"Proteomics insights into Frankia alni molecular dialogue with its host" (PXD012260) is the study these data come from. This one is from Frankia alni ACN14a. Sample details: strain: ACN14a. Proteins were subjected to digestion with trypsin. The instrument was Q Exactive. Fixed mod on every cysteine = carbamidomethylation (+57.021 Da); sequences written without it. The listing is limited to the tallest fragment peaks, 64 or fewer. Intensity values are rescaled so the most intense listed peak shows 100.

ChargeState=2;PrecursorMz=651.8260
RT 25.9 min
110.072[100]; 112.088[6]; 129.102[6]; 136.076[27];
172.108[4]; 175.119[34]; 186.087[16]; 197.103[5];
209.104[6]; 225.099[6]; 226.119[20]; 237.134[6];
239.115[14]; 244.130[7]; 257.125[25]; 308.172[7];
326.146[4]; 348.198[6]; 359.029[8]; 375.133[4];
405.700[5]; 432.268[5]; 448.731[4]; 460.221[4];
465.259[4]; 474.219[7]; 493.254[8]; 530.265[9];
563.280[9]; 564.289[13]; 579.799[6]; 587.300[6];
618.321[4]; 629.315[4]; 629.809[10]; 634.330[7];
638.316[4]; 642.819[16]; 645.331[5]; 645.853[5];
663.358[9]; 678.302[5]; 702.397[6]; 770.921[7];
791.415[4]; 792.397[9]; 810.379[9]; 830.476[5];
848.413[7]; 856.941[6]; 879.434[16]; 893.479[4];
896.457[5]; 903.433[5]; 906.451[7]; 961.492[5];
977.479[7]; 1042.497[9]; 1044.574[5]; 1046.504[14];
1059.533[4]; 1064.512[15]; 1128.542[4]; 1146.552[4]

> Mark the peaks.
175.119 y1 +R; 432.268 y3 +TR; 896.457 y7; 448.731 y7^2; 1059.533 y8 +Y; 530.265 y8^2; 579.799 y9^2 +V; 244.130 b3 +GSV; 1128.542 b10; 645.331 y5-NH3; 791.415 y6-H2O; 792.397 y6-NH3; 879.434 y7-NH3; 1042.497 y8-NH3; 226.119 b3-H2O; 642.819 precursor-H2O^2; 112.088 Imm-R-NH3; 136.076 Imm-Y

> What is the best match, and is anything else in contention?
GSVYSFTETRR 0.99
Likely co-fragmented peptide: QAGYLTGHYIAVDGGHHR (3+, m/z 651.32): 257.125 b3; 563.280 y5; 678.302 y6; 848.413 y8; 961.492 y9